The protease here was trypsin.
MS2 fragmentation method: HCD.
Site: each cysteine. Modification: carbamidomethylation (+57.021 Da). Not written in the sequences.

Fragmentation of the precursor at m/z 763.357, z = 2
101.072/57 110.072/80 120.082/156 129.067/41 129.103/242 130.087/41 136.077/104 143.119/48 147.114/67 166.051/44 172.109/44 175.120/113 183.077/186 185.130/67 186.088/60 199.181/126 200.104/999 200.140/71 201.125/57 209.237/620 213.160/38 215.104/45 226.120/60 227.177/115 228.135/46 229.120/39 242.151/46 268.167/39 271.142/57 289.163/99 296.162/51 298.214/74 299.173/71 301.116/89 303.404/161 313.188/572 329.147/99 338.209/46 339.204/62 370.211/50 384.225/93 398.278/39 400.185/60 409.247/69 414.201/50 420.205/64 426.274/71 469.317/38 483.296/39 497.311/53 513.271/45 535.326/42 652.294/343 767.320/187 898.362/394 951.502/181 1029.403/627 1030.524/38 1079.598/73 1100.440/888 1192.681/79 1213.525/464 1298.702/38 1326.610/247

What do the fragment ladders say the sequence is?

The precursor at m/z 763.357, charge 2+, has a neutral mass of 1524.699 Da.

y ions, from the C-terminus, starting at water plus a proton (19.018):
y1 175.120: +156.102 = R
y? 289.163: +114.043 = possibly N, or G + G
y? 420.205: +131.042 = M
y? 652.294: +232.089 = a gap that could be M + T
y? 767.320: +115.026 = D
y? 898.362: +131.042 = M
y? 1029.403: +131.041 = M
y? 1100.440: +71.037 = A
y? 1213.525: +113.085 = L/I
y? 1326.610: +113.085 = L/I
Mass difference, last y ion to MH+: 199.10 = a gap that could be A + Q

Reading the b ions from the N-terminus, with a proton (1.007) as the start:
b2 200.104: +199.097 = a gap that could be A + Q
b3 313.188: +113.084 = L/I
b4 426.274: +113.086 = L/I
b5 497.311: +71.037 = A

That gives [199.097 Da]LLAMMD[232.089 Da]M[114.043 Da]R; these steps do not settle the rest. I and L are not distinguished.

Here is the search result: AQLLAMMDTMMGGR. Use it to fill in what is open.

- AQ: calculated 199.096, observed 199.097
- TM: calculated 232.088, observed 232.089
- GG: calculated 114.043, observed 114.043
Calculated mass 1524.692 Da; observed 1524.699 Da.

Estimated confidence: 0.99
Peak labels: y1+ = 175.120 | y3+ = 289.163 | y4+ = 420.205 | y6+ = 652.294 | y7+ = 767.320 | y8+ = 898.362 | y9+ = 1029.403 | y10+ = 1100.440 | y11+ = 1213.525 | y12+ = 1326.610 | b2+ = 200.104 | b3+ = 313.188 | b4+ = 426.274 | b5+ = 497.311 | b2-NH3+ = 183.077 | b3-NH3+ = 296.162 | b4-NH3+ = 409.247 | a2+ = 172.109 | a4+ = 398.278 | a5+ = 469.317 | LA internal = 185.130 | LL-CO internal = 199.181 | LL internal = 227.177 | QL internal = 242.151 | LLA internal = 298.214 | Imm-Q = 101.072